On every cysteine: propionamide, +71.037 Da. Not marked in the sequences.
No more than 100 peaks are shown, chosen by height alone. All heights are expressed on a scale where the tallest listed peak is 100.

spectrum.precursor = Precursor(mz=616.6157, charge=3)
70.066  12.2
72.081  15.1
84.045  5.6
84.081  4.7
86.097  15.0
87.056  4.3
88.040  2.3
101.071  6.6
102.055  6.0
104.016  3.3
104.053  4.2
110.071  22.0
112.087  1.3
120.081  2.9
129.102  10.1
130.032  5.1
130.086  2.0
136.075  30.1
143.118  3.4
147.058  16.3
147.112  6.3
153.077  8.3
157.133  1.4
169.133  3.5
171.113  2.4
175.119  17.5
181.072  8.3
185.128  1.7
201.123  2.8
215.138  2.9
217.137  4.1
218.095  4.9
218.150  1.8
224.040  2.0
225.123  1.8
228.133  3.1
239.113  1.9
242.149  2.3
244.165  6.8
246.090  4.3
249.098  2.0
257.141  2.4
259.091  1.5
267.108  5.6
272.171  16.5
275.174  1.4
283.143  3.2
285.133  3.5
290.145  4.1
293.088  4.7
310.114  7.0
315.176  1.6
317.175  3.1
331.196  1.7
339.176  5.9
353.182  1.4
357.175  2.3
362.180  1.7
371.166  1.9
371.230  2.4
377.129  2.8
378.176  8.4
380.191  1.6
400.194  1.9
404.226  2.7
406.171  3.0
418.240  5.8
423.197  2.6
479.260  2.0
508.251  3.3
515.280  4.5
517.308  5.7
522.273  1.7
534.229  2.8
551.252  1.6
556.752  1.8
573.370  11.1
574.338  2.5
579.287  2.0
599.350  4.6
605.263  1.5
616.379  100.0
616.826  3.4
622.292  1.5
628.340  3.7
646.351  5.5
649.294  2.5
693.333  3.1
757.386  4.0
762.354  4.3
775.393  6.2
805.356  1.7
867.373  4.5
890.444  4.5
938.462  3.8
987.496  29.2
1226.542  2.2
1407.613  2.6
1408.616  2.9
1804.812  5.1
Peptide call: (carb)-HELQANCYEEVKDR
How sure: fairly confident
PTMs: carbamylation on the N-terminus | Molecular formula: C76H118N24O28S | Calculated monoisotopic mass: 1846.8268 Da | Mass error: -0.8 ppm | Protein: Cofilin-1 (CFL1, P23528) | Residues the ladder does not order: none
Matched peaks:
| m/z | ion |
|---|---|
| 136.075 | Y immonium |
| 110.071 | H immonium |
| 175.119 | y1 |
| 72.081 | V immonium |
| 86.097 | L/I immonium |
| 153.077 | a1 |
| 181.072 | b1 |
| 310.114 | b2 |
| 101.071 | Q immonium |
| 775.393 | y6 |
| 102.055 | E immonium |
| 418.240 | y3 |
| 517.308 | y4 |
| 84.045 | E-H2O immonium |
| 646.351 | y5 |
| 84.081 | K-NH3 immonium |
| 87.056 | N immonium |
| 290.145 | y2 |
| 757.386 | y6-H2O |
| 938.462 | y7 |
| 628.340 | y5-H2O |
| 1408.616 | y11-NH3 |
| 534.229 | b4-NH3 |
| 423.197 | b3 |
| 649.294 | y10++ |
| 88.040 | D immonium |
| 1226.542 | y9 |
| 556.752 | y8++ |
| 551.252 | b4 |
| 605.263 | b5-NH3 |
| 622.292 | b5 |
| 112.087 | R-NH3 immonium |

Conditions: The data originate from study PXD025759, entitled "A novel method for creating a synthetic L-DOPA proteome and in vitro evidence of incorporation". Organism: Homo sapiens. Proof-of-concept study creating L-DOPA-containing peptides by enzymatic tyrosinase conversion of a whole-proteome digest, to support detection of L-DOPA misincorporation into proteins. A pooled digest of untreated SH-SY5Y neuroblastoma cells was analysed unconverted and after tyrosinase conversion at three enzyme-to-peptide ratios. Sample details: strain: SH-SY5Y; material: cell lysate tryptic digest (pooled, untreated cells); treatment: none (unconverted control digest); dose: none. Protease used: trypsin. Spectra were acquired on Q Exactive.